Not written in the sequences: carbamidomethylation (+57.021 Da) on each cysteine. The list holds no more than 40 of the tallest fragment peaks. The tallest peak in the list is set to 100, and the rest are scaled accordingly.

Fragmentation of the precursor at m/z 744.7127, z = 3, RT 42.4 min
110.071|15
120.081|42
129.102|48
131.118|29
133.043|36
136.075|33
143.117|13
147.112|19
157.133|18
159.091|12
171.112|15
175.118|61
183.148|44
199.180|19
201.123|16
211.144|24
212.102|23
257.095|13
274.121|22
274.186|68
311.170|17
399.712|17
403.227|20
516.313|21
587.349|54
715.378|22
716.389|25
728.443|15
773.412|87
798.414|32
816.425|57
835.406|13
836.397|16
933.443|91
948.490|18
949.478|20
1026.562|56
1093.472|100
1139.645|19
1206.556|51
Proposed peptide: KVLDAGMTPILCCGEALEVR
Probability correct: 99%
Runners-up: -
PTMs: only the fixed ones; Theoretical neutral mass: 2231.1112 Da; Matched intensity: 65%; Backbone bonds with an ion: 12 of 19; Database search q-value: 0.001; Precursor neutral mass: 2231.116 Da
Annotated peaks: y1 = 175.12, y2 = 274.19, y3 = 403.23, y4 = 516.31, y5 = 587.35, y6 = 716.39, y7 = 773.41, y8 = 933.44, y9 = 1093.47, y10 = 1206.56, b7 = 715.38, b8 = 816.43, b10 = 1026.56, b11 = 1139.65, b2-NH3 = 211.14, b8-H2O = 798.41, b8-H2O++ = 399.71, int(LC) = 274.12, imm(C(cam)) = 133.04

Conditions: Recorded for this sample: organism: Homo sapiens; material: ancient dental calculus; protein fraction: insoluble (GuHCl). Digestion enzyme: trypsin.